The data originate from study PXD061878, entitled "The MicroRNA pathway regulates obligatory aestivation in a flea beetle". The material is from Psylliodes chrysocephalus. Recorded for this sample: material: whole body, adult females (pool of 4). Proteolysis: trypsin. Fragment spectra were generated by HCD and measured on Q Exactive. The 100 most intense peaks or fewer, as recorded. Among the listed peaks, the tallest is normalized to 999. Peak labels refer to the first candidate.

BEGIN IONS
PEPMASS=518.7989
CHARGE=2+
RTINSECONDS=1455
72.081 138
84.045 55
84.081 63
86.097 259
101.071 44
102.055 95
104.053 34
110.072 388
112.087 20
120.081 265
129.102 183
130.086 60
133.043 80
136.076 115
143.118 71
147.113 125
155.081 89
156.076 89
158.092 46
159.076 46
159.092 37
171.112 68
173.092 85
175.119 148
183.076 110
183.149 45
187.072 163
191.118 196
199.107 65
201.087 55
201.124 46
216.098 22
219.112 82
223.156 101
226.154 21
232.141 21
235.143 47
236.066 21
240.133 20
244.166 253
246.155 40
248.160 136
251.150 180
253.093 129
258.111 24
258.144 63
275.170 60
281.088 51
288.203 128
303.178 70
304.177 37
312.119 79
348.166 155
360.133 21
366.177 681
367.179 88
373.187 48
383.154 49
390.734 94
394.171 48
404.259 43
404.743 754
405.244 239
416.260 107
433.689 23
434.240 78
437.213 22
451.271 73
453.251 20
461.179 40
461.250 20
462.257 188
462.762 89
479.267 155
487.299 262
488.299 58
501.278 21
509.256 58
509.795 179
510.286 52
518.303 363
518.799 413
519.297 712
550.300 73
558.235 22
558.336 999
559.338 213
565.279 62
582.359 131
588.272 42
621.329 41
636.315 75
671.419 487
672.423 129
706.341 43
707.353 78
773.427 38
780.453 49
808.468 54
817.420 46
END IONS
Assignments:
m/z 175.119: y1 +R
m/z 232.141: y2 +G
m/z 303.178: y3 +A
m/z 416.260: y4 +L
m/z 487.299: y5 +A
m/z 558.336: y6 +A
m/z 671.419: y7 +L
m/z 404.743: y8^2 +H
m/z 462.257: y9^2 +D
m/z 366.177: b3 +LDH
m/z 550.300: b5 +LA
m/z 158.092: y1-NH3
m/z 453.251: y9-H2O^2
m/z 348.166: b3-H2O
m/z 461.250: b4-H2O
m/z 201.124: a2
m/z 509.795: parent-H2O^2
m/z 510.286: parent-NH3^2
m/z 518.799: parent^2
m/z 223.156: internal HL-CO
m/z 251.150: internal HL
m/z 253.093: internal DH
m/z 437.213: internal DHLA
m/z 86.097: imm(L/I)
m/z 110.072: imm(H)
m/z 112.087: imm(R-NH3)
m/z 367.179: b3 13C
m/z 405.244: y8^2 13C
m/z 462.762: y9^2 13C
m/z 488.299: y5 13C
m/z 559.338: y6 13C
m/z 672.423: y7 13C
Ranked matches:
* LDHLAALAGR, 99%
Monoisotopic mass: 1035.5825 Da | Mass error: +0.7 ppm | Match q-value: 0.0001 | Protein match: Spectrin alpha chain (PSYICH_LOCUS6512, A0A9P0G8J2) | Residues: 1906-1915 | Measured neutral mass: 1035.583 Da | Order not fixed by the main ion series: none
Likely interfering peptide: EAEAAMWTK [z=2] - y1 147.113, b2 201.087, y2 248.160, y3 434.240, y4 565.279, y5 636.315, y6 707.353